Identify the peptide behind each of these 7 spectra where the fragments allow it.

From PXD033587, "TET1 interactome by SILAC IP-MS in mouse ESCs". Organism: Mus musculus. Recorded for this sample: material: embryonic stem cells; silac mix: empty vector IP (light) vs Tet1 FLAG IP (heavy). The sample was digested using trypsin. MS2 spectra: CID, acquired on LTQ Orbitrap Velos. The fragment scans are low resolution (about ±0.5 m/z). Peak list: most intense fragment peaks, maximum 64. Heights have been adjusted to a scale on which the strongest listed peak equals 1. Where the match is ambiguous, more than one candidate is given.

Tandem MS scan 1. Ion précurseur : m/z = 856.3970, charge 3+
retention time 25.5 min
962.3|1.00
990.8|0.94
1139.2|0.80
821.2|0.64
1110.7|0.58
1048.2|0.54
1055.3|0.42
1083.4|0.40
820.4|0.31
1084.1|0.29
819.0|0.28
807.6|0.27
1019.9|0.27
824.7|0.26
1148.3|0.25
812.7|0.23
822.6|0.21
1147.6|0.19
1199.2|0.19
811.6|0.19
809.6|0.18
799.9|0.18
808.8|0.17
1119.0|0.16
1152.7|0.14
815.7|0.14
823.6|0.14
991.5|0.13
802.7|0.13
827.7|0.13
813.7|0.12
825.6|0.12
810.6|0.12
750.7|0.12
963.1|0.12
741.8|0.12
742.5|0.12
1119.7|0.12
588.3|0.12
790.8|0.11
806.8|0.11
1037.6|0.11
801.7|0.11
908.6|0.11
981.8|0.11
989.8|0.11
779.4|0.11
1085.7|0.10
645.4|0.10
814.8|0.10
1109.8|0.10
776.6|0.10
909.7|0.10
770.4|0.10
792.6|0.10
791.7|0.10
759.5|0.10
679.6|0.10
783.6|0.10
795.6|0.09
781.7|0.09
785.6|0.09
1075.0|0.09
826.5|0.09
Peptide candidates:
* LC[+57.0215]QADPDLD[+57.0215]SDKDETGAYLIDR [20%]
* LC[+57.0215]QADPDLDSDK[+57.0215]DETGAYLIDR [15%]
* LC[+57.0215]QADPDLDSD[+57.0215]KDETGAYLIDR [10%]
* [+57.0215]-LC[+57.0215]QADPDLDSDKDETGAYLIDR [5%]
Assignments (top candidate):
  588.3 b5
  679.6 y5
  750.7 y6
  807.6 y7
  808.8 y7 isotope
  908.6 y8
  990.8 y17(2+)
  1037.6 y9
  1048.2 y18(2+)
  1083.4 b19(2+) or y19(2+)
  1085.7 b9
  1147.6 y20(2+)
  1152.7 y10

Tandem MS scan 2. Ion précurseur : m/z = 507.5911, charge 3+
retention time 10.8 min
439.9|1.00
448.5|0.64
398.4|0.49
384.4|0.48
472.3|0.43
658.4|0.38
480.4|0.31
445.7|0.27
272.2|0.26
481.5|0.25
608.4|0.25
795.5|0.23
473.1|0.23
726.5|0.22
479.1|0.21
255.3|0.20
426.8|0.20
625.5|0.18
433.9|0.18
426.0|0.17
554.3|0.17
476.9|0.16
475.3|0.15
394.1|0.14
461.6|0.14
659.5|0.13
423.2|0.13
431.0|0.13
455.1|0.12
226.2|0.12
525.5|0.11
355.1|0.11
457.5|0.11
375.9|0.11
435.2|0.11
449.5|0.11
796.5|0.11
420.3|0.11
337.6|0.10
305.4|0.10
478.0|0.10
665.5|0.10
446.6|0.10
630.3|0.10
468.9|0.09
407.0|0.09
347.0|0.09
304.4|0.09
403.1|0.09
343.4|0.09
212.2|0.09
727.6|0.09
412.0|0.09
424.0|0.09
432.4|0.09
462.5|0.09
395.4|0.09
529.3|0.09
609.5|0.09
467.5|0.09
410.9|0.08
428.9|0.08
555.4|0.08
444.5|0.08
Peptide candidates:
* [+57.0215]-ADREEHTQPKPR [20%]
* ADREE[+57.0215]HTQPKPR [20%]
* ADRE[+57.0215]EHTQPKPR [20%]
Assignments (top candidate):
  226.2 b2-H2O
  255.3 y2-NH3
  272.2 y2
  398.4 b6(2+)
  432.4 y7(2+)
  439.9 b7-H2O(2+)
  448.5 b7(2+)
  480.4 y4-NH3
  529.3 b4
  608.4 y5-NH3
  609.5 y5-NH3 isotope
  625.5 y5
  658.4 b5
  659.5 b5 isotope
  726.5 y6
  727.6 y6 isotope
  795.5 b6
  796.5 b6 isotope

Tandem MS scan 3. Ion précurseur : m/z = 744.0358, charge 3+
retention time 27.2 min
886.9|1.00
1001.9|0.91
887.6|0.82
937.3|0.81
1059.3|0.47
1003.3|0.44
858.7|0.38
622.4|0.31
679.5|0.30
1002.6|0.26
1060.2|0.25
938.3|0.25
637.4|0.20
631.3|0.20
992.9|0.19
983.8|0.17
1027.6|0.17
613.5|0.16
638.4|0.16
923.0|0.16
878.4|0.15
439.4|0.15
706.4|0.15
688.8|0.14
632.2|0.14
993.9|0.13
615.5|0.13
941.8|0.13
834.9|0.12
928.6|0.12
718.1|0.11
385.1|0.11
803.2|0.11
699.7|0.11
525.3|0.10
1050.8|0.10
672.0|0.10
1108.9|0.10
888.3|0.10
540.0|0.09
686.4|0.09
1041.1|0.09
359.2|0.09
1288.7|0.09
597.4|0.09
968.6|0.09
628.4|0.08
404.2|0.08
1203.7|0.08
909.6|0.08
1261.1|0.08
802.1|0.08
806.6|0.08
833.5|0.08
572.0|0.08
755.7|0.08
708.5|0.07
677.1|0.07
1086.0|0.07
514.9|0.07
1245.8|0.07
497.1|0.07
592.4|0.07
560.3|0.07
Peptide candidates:
* LDETGNLMISEGHFASETIR[+10.0083] [99%]
Modifications: a heavy SILAC label on R20 | Monoisotopic mass: 2229.0611 Da | Error: +11.0 ppm | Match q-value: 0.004 | Protein: Spectrin alpha chain, non-erythrocytic 1 (Sptan1, P16546) | Organism: Mus musculus | Residues the ladder does not order: G5-I9, S10-E11, G12-H13, S16-R20
Assignments:
  597.4 y5-H2O
  615.5 y5
  622.4 y11(2+)
  686.4 y6
  699.7 b13(2+)
  833.5 y7
  886.9 y16(2+)
  937.3 y17(2+)
  1001.9 y18(2+)
  1027.6 y9
  1059.3 y19(2+)
  1203.7 b11

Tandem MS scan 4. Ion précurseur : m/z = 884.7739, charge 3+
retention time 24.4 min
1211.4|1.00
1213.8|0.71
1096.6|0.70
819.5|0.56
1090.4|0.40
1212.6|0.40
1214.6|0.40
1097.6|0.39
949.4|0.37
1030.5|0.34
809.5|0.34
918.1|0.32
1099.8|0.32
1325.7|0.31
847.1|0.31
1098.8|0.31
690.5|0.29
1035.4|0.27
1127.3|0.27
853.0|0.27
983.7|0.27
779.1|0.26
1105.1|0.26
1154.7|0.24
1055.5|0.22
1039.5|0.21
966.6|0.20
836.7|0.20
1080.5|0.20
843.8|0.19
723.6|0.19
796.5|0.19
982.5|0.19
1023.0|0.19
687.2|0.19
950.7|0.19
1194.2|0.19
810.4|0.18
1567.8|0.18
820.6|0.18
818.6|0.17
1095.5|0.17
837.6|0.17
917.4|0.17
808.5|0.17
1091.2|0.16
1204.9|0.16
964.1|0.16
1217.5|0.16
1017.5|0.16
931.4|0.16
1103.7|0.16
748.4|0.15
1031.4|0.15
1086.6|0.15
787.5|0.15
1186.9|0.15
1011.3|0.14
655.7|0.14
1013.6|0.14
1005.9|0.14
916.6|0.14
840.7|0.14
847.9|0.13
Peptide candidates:
* LLTQHENIK[+8.0142]NEIDNYEEDYQK[+8.0142] [99%]
Modifications: a heavy SILAC label on K9 and a heavy SILAC label on K21 | Monoisotopic mass: 2651.2686 Da | Error: +11.8 ppm | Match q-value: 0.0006 | Protein: Spectrin beta chain, non-erythrocytic 1 (Sptbn1, Q62261) | Organism: Mus musculus | Residues the ladder does not order: T3-H5, E6-I8, N10-I12, E17-K21
Assignments:
  690.5 y5
  779.1 b13(2+)
  808.5 a7
  809.5 y19(3+)
  819.5 y6
  820.6 y6 isotope
  847.1 y20(3+)
  917.4 b15(2+)
  949.4 b8
  982.5 y7
  1030.5 y16(2+)
  1096.6 y8
  1097.6 y8 isotope
  1211.4 y9
  1212.6 y9 isotope
  1213.8 y19(2+)
  1567.8 y12

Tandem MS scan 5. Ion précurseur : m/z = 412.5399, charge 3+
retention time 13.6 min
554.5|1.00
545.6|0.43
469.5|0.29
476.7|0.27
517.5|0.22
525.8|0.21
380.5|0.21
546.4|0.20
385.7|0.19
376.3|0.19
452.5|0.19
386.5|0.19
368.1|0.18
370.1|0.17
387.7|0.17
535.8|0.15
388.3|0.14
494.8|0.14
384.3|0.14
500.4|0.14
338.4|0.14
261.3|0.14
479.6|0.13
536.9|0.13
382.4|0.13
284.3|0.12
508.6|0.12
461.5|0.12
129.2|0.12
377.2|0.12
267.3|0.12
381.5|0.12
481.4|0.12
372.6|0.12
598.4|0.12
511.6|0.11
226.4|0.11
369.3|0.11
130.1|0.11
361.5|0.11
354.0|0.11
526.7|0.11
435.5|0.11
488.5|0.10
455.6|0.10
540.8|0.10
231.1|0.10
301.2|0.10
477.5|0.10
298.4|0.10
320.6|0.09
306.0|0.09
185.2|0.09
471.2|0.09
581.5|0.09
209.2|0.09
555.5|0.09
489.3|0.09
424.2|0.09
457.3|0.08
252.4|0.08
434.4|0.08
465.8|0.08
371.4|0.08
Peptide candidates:
* KH[+57.0215]EWEAHNK [35%]
* [+57.0215]-KHEWEAHNK [10%]
Assignments (top candidate):
  261.3 y2
  469.5 y4
  488.5 b7(2+)
  545.6 b8(2+)
  554.5 y8(2+)
  598.4 y5

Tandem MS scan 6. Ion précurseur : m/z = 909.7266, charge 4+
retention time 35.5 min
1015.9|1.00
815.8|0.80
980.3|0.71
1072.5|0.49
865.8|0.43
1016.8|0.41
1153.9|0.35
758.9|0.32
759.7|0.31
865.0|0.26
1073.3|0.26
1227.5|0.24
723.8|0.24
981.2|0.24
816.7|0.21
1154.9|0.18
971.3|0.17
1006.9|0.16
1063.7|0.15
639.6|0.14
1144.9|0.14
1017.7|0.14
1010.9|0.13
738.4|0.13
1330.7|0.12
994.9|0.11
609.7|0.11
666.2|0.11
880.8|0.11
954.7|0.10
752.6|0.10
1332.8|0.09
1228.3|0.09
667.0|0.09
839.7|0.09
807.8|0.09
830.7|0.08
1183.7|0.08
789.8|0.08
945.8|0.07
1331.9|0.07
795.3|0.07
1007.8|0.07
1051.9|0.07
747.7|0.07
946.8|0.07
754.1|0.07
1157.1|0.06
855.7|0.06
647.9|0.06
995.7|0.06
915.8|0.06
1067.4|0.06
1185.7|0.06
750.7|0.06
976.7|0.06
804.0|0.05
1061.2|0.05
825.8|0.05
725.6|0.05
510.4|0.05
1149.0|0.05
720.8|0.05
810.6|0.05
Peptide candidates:
* K[+8.0142]DTLTEEETQFYIAETVLAIDSIHQLGFIHR[+10.0083] [99%]
Modifications: a heavy SILAC label on K1 and a heavy SILAC label on R31 | Monoisotopic mass: 3634.8638 Da | Error: +3.7 ppm | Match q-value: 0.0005 | Protein: Serine/threonine-protein kinase 38 (Stk38, Q91VJ4) | Organism: Mus musculus | Residues the ladder does not order: K1-Q10, S22-H24, G27-R31
Assignments:
  609.7 y10(2+)
  639.6 y5
  666.2 b11(2+)
  723.8 y12(2+)
  752.6 y6
  758.9 y13(2+)
  804.0 b13(2+)
  815.8 y14(2+)
  839.7 b14(2+)
  865.0 y15(2+)
  880.8 y7
  915.8 y16(2+)
  954.7 b16(2+) or b8
  971.3 y17-H2O(2+)
  980.3 y17(2+)
  1006.9 y18-H2O(2+)
  1015.9 y18(2+)
  1072.5 y19(2+)
  1153.9 y20(2+)
  1183.7 b10
  1227.5 y21(2+)
  1330.7 b11
  1331.9 b11 isotope
  1332.8 y11

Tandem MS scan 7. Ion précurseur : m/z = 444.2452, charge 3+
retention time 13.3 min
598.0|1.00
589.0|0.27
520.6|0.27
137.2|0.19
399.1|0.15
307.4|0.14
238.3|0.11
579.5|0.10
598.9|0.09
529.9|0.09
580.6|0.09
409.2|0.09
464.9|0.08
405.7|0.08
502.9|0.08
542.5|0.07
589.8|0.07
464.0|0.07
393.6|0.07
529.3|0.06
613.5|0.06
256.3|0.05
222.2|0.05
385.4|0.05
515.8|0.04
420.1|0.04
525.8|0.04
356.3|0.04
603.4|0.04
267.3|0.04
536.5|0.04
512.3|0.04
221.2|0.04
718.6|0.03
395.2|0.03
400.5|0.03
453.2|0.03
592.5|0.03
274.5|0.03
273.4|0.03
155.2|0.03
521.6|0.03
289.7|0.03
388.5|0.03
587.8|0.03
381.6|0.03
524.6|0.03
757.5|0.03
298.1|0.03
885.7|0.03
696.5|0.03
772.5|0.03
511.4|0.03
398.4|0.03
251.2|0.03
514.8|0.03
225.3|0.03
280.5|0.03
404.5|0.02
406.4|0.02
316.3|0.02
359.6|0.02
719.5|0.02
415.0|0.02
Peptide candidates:
* K[+8.0142]HEWEAHNK[+8.0142]K[+8.0142] [99%]
Modifications: a heavy SILAC label on K1, a heavy SILAC label on K9 and a heavy SILAC label on K10 | Monoisotopic mass: 1329.7004 Da | Error: +10.0 ppm | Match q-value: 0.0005 | Protein: Spectrin beta chain, non-erythrocytic 1 (Sptbn1, Q62261) | Organism: Mus musculus | Residues the ladder does not order: H2-E3, W4-E5, H7-K9
Assignments:
  137.2 y1-H2O
  155.2 y1
  256.3 b2-H2O
  307.4 y5(2+)
  399.1 y9(3+)
  464.9 y7(2+)
  520.6 y8-H2O(2+) or b8(2+)
  542.5 y4
  589.0 b9(2+) or y9-H2O(2+)
  598.0 y9(2+)
  613.5 y5